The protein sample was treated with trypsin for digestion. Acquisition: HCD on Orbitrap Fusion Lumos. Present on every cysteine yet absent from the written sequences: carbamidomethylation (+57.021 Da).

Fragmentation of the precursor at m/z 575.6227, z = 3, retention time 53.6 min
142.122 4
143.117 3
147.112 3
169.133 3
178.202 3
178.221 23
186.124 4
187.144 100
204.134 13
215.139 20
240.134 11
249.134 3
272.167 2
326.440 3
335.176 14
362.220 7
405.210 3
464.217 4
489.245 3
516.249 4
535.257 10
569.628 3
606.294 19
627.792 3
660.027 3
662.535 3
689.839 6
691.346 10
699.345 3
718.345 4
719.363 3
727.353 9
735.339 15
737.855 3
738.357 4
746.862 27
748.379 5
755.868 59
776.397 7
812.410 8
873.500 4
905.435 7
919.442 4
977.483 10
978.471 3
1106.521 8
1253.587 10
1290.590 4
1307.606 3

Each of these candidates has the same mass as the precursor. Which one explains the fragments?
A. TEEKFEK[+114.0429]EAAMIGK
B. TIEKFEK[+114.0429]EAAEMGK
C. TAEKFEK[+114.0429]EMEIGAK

The answer is B, TIEKFEK[+114.0429]EAAEMGK. For the b and y ions, the match counts are 4 for A, 15 for B and 2 for C.

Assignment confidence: secure, 99%
Peak annotations: 147.11 y1, 204.13 y2, 335.18 y3, 464.22 y4, 535.26 y5, 606.29 y6, 735.34 y7, 977.48 y8, 489.25 y8++, 1106.52 y9, 1253.59 y10, 691.35 y11++, 755.87 y12++, 812.41 y13++, 215.14 b2, 186.12 y2-H2O, 746.86 y12-H2O++, 187.14 a2, 569.63 parent-H2O+++